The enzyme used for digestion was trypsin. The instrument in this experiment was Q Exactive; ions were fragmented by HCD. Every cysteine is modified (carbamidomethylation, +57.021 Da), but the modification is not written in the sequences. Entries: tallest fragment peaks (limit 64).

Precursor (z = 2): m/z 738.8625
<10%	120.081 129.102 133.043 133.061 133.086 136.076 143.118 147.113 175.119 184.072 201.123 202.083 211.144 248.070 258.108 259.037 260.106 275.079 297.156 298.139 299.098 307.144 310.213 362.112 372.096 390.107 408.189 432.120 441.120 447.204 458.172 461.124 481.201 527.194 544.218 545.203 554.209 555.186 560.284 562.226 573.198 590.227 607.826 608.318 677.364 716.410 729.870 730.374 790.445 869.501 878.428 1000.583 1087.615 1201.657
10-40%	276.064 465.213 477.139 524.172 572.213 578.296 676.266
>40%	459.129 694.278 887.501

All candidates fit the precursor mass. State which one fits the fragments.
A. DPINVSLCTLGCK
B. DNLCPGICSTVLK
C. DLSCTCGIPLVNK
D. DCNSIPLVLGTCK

Answer: D (DCNSIPLVLGTCK). A count of matched b and y ions gives 3 for A, 1 for B, 1 for C and 15 for D.

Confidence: 0.99
Matched peaks: 147.113 is y1; 307.144 is y2; 408.189 is y3; 465.213 is y4; 578.296 is y5; 677.364 is y6; 790.445 is y7; 887.501 is y8; 1000.583 is y9; 1087.615 is y10; 1201.657 is y11; 276.064 is b2; 390.107 is b3; 477.139 is b4; 590.227 is b5; 129.102 is y1-18; 447.204 is y4-18; 560.284 is y5-18; 372.096 is b3-18; 459.129 is b4-18; 572.213 is b5-18; 573.198 is b5-17; 248.070 is a2; 362.112 is a3; 562.226 is a5; 184.072 is internal-NS-18; 201.123 is internal-SI; 202.083 is internal-NS; 211.144 is internal-IP; 275.079 is internal-CN; 310.213 is internal-PLV; 133.043 is immonium C(cam)